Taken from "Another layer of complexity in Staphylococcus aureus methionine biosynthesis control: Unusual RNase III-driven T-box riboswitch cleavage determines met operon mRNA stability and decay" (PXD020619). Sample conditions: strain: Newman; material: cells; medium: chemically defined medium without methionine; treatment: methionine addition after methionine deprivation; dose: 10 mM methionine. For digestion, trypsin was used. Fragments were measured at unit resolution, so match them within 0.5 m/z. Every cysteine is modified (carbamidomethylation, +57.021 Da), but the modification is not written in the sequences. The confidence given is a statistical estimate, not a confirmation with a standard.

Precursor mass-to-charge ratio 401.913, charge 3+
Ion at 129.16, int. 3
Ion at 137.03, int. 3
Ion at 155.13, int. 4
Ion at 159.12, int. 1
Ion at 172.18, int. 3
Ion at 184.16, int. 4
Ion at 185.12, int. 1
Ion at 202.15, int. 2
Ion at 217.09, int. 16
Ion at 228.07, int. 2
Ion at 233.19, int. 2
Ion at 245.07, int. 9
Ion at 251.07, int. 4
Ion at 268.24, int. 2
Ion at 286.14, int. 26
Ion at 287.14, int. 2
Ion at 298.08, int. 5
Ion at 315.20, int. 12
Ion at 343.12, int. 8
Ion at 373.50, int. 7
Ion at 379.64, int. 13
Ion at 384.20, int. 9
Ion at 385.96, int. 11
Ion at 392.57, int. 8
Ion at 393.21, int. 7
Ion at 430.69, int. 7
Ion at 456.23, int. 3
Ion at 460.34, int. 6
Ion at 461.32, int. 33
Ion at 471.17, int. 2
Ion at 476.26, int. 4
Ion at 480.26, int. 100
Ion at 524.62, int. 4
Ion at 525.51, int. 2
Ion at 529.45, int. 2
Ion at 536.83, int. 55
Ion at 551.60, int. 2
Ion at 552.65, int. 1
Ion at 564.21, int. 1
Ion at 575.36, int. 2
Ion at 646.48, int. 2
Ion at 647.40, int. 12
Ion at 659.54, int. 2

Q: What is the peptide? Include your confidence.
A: MLVDR[+10.0083]PTLLK[+8.0142]
Confidence: secure
Other candidates: none

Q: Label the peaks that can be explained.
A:
155.13  y1
268.24  y2
373.50  y6++
430.69  y7++
480.26  y8++
536.83  y9++
245.07  b2
137.03  y1-H2O
217.09  a2